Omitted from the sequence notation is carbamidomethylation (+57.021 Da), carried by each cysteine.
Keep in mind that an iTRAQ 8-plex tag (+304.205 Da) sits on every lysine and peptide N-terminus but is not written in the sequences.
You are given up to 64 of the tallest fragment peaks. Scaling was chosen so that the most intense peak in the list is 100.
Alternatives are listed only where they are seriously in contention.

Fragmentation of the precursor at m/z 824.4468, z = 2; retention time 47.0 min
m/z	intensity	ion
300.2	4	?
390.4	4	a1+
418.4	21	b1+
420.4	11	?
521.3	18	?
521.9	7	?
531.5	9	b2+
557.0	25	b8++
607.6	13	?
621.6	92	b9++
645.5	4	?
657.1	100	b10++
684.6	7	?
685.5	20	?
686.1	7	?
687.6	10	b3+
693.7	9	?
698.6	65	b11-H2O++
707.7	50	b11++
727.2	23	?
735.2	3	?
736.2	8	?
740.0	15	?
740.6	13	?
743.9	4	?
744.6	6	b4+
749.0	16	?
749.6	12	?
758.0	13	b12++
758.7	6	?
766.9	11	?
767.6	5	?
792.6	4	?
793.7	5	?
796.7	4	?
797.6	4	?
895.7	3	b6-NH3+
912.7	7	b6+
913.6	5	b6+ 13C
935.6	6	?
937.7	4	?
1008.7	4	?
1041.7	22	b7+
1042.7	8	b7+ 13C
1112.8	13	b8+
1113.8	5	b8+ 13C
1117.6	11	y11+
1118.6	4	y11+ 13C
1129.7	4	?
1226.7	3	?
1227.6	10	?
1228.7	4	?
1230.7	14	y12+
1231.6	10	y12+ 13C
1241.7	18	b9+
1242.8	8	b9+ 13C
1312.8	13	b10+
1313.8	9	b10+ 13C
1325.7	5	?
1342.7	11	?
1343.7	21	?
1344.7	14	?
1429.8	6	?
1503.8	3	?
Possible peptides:
  LIRGPAEAEATTD 99%
Molecular formula: C63[13C]7H118N19[15N]O25
Matched intensity: 62%
Protein match: Twinfilin-1 (Twf1, Q5RJR2)
Residues the ladder does not order: P5-A6

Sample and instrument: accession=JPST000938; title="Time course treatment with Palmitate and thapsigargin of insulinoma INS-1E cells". Species: Rattus rattus. Experimental condition: material: INS-1E insulinoma cells; strain: INS-1E. Proteins were digested with trypsin. Note that the data were acquired on LTQ Orbitrap Velos with CID fragmentation. Low-resolution MS/MS; allow 0.5 m/z on fragment masses.